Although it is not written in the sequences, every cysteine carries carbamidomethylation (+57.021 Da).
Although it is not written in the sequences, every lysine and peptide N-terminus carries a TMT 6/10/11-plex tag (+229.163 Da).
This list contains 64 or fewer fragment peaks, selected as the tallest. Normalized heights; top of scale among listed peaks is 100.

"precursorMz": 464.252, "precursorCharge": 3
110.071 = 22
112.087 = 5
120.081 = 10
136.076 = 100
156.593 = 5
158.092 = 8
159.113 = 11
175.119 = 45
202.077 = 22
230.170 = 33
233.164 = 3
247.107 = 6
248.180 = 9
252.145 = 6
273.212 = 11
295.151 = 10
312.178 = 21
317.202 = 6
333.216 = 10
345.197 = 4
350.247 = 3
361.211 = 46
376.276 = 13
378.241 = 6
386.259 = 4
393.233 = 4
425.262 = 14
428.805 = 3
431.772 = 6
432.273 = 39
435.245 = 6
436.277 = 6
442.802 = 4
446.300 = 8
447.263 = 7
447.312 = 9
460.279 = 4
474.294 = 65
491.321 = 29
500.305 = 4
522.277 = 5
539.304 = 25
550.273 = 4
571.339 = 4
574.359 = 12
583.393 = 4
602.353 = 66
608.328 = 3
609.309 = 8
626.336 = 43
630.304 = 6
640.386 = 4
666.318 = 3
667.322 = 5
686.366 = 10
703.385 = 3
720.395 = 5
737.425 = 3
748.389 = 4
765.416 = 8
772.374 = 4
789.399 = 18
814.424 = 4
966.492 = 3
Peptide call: MLQYSNIHR
Chance of being right: 99%
Runners-up: none close
Modifications: only the fixed ones; Elemental formula: C58[13C]4H100N17[15N]O16S; Calculated monoisotopic mass: 1389.7390 Da; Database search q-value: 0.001; Neutral mass: 1389.734 Da; Residues whose order the peaks leave open: none
Matched peaks: 110.071 (immonium H); 112.087 (immonium R-NH3); 136.076 (immonium Y); 156.593 (y2²⁺); 158.092 (y1-NH3); 175.119 (y1); 230.170 (intact tag); 295.151 (y2-NH3); 312.178 (y2); 333.216 (a1); 361.211 (b1); 425.262 (y3); 446.300 (a2); 474.294 (b2); 522.277 (y4-NH3); 539.304 (y4); 574.359 (a3); 602.353 (b3); 608.328 (y5-H2O); 609.309 (y5-NH3); 626.336 (y5); 737.425 (a4); 748.389 (b4-NH3); 765.416 (b4); 772.374 (y6-NH3); 789.399 (y6); 966.492 (b6)

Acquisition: The sample derives from Chryseobacterium sp. P567. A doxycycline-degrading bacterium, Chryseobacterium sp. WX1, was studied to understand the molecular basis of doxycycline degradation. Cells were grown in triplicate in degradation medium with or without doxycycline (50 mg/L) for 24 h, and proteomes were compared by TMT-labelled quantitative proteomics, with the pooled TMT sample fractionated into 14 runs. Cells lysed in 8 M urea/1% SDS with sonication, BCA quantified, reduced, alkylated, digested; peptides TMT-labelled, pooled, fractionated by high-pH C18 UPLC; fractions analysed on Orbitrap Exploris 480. Digestion protease: trypsin. Acquisition details: instrument Orbitrap Exploris 480, fragmentation HCD.